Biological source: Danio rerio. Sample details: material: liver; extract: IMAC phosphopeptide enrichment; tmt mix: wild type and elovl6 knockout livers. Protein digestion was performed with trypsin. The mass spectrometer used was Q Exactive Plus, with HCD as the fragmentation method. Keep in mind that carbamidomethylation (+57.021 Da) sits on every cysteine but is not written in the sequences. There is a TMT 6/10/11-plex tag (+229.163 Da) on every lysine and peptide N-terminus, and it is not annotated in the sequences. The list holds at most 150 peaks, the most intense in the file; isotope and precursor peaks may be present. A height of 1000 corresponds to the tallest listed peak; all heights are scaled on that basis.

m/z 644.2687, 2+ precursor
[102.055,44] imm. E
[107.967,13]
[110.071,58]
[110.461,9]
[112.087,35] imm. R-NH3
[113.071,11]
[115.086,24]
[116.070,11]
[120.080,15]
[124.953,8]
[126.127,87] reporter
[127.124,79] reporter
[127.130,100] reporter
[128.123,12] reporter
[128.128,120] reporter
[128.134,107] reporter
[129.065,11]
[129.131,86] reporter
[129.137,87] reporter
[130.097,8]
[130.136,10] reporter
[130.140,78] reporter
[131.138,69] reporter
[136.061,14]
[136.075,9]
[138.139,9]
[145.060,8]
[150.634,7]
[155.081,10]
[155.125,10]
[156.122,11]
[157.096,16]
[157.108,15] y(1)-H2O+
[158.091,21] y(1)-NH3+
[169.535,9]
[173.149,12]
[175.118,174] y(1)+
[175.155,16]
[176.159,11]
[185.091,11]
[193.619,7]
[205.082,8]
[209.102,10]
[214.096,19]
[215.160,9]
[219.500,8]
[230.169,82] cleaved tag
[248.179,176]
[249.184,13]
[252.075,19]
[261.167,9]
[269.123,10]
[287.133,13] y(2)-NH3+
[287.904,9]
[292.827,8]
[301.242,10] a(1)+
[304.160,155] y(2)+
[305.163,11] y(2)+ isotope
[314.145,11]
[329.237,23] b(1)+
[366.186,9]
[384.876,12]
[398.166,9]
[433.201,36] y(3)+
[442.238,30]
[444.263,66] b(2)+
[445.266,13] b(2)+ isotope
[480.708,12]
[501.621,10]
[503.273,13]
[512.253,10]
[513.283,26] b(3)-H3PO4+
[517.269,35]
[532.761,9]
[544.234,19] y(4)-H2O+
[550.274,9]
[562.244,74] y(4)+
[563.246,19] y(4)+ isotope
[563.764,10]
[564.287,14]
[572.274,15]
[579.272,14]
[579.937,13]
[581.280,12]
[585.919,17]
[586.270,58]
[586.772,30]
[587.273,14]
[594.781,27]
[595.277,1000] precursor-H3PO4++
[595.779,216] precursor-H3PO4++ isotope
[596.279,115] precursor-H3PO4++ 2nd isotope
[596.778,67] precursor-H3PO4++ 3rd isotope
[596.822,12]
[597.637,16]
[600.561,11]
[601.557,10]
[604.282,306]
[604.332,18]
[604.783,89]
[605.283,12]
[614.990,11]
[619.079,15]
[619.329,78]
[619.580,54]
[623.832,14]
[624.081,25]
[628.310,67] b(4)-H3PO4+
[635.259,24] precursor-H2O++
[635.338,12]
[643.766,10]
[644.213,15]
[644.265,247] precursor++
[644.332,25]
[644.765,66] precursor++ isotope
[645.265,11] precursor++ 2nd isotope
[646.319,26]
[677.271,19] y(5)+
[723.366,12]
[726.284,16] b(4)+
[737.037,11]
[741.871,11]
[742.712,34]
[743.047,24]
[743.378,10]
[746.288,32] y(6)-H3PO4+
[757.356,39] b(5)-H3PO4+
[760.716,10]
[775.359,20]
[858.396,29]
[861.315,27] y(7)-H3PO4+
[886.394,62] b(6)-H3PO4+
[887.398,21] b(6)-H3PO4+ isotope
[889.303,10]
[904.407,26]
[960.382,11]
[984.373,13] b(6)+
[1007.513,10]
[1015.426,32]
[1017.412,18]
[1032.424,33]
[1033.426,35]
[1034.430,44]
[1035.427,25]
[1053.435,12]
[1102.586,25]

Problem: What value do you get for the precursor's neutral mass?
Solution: The m/z less the proton mass (1.00728), all multiplied by 2, is 1286.523 Da.

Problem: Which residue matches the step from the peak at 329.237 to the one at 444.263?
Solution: The gap is 115.026, which matches aspartate (D), residue mass 115.027.

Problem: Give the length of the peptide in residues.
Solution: Its length is 8 residues.

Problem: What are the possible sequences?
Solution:
1. VDS(ph)DEEER, firm, 99%

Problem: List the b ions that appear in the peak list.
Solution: b1, b2, b4 and b6.